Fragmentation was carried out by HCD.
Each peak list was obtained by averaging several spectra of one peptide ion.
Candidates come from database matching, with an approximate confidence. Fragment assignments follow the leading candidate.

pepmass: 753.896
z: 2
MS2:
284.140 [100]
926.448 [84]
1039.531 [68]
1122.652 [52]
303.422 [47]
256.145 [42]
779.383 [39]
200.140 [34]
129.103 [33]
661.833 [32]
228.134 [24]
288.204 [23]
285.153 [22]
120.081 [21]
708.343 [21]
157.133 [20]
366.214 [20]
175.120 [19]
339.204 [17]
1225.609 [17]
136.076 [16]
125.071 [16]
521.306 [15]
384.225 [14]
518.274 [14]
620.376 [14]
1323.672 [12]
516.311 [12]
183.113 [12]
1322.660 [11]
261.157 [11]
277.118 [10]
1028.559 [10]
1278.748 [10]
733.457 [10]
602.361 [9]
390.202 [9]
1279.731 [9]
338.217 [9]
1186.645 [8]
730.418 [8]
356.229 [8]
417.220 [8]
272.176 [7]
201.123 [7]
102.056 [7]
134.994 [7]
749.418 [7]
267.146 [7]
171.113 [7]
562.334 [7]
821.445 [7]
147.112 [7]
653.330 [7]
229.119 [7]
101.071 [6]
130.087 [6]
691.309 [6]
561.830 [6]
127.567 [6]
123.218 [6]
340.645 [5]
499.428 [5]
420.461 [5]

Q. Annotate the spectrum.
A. 175.120 = y1 +R, 417.220 = y3 +QN, 518.274 = y4 +T, 708.343 = y5 +W(+3.99), 779.383 = y6 +A, 926.448 = y7 +F, 1039.531 = y8 +I, 1225.609 = y9 +W, 1322.660 = y10 +P, 661.833 = y10 2+, 691.309 = y5-NH3, 653.330 = y10-NH3 2+, 157.133 = a2, 101.071 = imm. Q, 120.081 = imm. F, 1323.672 = y10 iso1

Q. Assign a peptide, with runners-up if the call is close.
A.
1. AIPWIFAW(+3.99)TQNR (confidence 99%)